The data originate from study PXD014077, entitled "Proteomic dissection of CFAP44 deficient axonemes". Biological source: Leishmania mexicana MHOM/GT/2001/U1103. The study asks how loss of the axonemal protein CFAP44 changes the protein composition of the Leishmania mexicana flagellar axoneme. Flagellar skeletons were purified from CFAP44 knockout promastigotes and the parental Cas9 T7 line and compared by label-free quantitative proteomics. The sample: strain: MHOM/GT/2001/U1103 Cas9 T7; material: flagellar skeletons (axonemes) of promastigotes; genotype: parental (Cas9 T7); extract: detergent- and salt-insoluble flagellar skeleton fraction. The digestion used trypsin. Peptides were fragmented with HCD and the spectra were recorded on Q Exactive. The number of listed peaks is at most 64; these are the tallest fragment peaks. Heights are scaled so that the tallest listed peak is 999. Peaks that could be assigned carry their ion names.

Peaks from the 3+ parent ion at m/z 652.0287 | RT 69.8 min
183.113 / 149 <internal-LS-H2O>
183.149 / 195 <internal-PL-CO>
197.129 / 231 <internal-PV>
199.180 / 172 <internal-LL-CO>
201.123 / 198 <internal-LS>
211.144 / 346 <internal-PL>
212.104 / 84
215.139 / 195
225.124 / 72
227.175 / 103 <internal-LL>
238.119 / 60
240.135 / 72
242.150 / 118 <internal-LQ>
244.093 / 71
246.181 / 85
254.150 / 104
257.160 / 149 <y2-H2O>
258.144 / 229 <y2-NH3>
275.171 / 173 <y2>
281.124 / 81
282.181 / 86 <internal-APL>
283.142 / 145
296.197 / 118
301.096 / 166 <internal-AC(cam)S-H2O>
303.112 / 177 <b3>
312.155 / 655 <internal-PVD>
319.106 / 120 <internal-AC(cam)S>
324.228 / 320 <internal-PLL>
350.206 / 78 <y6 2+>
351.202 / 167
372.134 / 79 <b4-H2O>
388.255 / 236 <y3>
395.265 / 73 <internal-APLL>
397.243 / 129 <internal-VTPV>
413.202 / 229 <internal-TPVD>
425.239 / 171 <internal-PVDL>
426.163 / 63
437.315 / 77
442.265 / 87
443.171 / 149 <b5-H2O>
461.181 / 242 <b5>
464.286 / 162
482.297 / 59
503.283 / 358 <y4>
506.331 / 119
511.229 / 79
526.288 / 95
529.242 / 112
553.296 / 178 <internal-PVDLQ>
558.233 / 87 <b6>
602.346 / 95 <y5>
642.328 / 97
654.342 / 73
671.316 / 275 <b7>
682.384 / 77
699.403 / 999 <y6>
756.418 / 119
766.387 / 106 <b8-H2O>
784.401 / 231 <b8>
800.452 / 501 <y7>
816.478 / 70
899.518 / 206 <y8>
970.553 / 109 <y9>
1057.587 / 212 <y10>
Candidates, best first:
#1 AAC(cam)SAPLLLSAVTPVDLQK - 0.99
PTMs: carbamidomethylation on C3; Precursor error: +1.9 ppm; Source protein: Cilia- and flagella-associated protein 206 (LMXM_36_6030, E9AU38); Species: Leishmania mexicana; Residues the ladder does not order: A1-C3, S4-A5, Q18-K19